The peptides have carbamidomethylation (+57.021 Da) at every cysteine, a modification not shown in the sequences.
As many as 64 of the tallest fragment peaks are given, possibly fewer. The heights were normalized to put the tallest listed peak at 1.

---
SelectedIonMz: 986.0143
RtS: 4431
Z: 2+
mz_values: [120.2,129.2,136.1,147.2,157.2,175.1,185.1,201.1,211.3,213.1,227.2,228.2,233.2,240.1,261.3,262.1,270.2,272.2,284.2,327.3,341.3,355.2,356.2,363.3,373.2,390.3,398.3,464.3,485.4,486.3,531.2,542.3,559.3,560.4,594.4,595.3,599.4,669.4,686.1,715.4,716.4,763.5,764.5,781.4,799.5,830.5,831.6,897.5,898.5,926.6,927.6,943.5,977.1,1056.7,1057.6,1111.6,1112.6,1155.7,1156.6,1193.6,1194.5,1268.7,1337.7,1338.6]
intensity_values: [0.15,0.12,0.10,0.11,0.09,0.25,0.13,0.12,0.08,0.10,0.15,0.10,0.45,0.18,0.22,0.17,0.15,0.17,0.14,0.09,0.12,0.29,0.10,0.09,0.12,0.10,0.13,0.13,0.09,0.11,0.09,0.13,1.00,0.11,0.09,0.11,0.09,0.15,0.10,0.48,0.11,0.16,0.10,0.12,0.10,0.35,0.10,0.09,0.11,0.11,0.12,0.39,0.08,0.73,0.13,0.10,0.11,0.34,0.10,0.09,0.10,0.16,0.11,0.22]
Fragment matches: 175.1 = y_1; 363.3 = y_3; 559.3 = y_5; 715.4 = y_7; 830.5 = y_8; 943.5 = y_9; 1056.7 = y_10; 1155.7 = y_11; 1268.7 = y_12; 157.2 = y_1-H2O; 542.3 = y_5-NH3; 897.5 = b_9-H2O; 262.1 = b_3 or y_2; 977.1 = p-H2O^2+; 560.4 = y_5 iso1; 716.4 = y_7 iso1; 831.6 = y_8 iso1; 1057.6 = y_10 iso1; 1156.6 = y_11 iso1
Putative IDs:
1) GM(+15.99)GPENTLVLIDGVPVTSR 0.99
Chemical formula: C84H143N23O29S; Mass error: -0.1 ppm; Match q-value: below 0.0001

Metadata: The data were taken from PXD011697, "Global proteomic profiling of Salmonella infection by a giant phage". The sample: organism: Salmonella enterica serovar Typhimurium; material: cells; medium: M9CA medium with glucose. Enzyme used for proteolysis: trypsin. The instrument in this experiment was Orbitrap Fusion Lumos. Low-resolution MS/MS; allow 0.5 m/z on fragment masses.